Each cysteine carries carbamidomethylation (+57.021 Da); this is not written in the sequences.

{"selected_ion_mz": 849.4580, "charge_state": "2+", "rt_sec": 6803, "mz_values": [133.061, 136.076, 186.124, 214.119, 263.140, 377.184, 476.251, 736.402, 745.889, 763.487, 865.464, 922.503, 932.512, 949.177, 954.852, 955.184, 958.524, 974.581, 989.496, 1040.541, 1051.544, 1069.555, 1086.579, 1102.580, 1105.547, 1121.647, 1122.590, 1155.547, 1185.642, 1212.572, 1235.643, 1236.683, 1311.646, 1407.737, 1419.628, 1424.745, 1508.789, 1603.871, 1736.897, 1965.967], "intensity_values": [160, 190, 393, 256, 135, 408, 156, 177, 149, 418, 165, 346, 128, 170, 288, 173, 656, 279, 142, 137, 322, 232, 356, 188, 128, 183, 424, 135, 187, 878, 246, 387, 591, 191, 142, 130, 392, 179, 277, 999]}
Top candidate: AQLAEVQGDQIADVLK
Probability correct: 60%
Alternatives: other (prob. 40%)
Labelled peaks: 958.52 -> y9 | 1086.58 -> y10 +Q | 1185.64 -> y11 +V | 1069.56 -> y10-NH3

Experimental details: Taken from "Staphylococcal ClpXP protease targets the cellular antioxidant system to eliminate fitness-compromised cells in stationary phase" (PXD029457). This one is from Staphylococcus aureus. Proteins were digested with trypsin. The mass spectrometer used for acquisition was Orbitrap Fusion Lumos.